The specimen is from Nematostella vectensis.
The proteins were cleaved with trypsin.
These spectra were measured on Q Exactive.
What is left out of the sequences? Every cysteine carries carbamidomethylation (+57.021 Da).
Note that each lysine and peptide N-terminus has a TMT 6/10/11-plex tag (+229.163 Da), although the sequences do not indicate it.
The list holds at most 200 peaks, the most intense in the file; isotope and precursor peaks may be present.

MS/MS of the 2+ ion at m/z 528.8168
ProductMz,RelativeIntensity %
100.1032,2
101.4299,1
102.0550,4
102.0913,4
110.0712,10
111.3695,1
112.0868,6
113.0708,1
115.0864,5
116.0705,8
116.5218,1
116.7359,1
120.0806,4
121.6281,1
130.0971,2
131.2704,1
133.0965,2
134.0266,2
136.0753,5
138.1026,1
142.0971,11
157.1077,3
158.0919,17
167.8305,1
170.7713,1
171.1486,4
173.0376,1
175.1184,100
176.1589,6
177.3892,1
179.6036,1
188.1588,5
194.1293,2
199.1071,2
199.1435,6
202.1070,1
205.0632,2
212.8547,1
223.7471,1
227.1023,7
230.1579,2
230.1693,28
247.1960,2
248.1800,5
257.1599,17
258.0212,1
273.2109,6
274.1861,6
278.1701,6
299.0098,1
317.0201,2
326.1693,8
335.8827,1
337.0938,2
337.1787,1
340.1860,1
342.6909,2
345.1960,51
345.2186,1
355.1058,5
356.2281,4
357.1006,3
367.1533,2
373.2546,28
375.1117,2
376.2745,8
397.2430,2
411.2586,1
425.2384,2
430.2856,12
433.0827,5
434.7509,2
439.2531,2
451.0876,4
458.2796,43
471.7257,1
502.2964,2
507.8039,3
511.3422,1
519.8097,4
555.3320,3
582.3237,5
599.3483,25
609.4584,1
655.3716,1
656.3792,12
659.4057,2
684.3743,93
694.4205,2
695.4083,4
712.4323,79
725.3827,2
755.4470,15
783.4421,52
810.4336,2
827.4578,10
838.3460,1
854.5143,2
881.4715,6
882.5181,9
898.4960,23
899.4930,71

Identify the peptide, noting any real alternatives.
DLPEVVR
Estimated probability: 0.90
Next best: DIPEVVR 0.05
The sequence fits with Ile and with Leu.

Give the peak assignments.
175.1184 [y1]; 684.3743 [b4]; 712.4323 [y6]; 783.4421 [b5]; 345.1960 [b1]; 458.2796 [b2]; 373.2546 [y3]; 230.1693 [tag ion]; 599.3483 [y5]; 257.1599 [y2-NH3]; 158.0919 [y1-NH3]; 755.4470 [a5]; 430.2856 [a2]; 656.3792 [a4]; 882.5181 [b6]; 326.1693 [internal PEV]; 227.1023 [internal PE]; 199.1435 [internal VV]; 274.1861 [y2]; 112.0868 [imm. R-NH3]; 582.3237 [y5-NH3]; 519.8097 [p-H2O++]; 171.1486 [internal VV-CO]; 356.2281 [y3-NH3]; 695.4083 [y6-NH3]; 102.0550 [imm. E]; 157.1077 [y1-H2O]; 555.3320 [b3]; 439.2531 [internal LPEV]; 425.2384 [internal PEVV]; 199.1071 [internal PE-CO]; 502.2964 [y4]; 854.5143 [a6]; 694.4205 [y6-H2O]; 340.1860 [internal LPE]

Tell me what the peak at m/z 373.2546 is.
The ion observed at m/z 373.2546 is y3. It represents the last 3 residues (VVR), charge 1+.

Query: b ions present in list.
b1, b2, b3, b4, b5 and b6.